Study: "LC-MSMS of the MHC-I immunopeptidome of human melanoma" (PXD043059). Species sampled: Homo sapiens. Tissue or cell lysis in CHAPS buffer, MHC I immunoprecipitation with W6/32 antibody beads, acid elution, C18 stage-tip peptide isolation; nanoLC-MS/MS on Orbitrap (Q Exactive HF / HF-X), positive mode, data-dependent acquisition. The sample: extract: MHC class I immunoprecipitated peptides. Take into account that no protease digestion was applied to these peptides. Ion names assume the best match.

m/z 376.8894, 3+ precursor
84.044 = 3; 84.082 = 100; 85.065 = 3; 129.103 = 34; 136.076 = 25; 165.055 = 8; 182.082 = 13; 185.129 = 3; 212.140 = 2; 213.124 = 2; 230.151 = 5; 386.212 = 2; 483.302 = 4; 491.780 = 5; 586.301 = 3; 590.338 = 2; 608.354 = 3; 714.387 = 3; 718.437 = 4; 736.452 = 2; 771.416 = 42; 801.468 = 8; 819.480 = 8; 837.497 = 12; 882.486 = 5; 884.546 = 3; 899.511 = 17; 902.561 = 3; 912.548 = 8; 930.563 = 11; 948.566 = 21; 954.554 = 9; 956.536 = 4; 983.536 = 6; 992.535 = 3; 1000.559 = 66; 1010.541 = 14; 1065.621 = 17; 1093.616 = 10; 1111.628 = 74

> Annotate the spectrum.
imm(K-NH3) 84.082; imm(Y) 136.076; y1 182.082; b2-H2O 212.140; b2-NH3 213.124; b2 230.151; y6²⁺ 386.212; y8-H2O²⁺ 491.780; y4 586.301; y6 771.416; y7-NH3 882.486; y7 899.511; y8-NH3 983.536; y8 1000.559

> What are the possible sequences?
KTKGKRFTY (99%)

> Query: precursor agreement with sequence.
theoretical_mz=376.8890; error=+1.1 ppm.

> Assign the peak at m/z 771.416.
Ion: y6. m/z: 771.416. Corresponds to the last 6 residues (GKRFTY), charge 1+.

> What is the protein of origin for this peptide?
ETS domain-containing transcription factor ERF-like (ERFL, A0A1W2PQ73), residues 111 to 119 (other genes whose proteins hold it: 3).

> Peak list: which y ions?
y1, y4, y6, y7 and y8.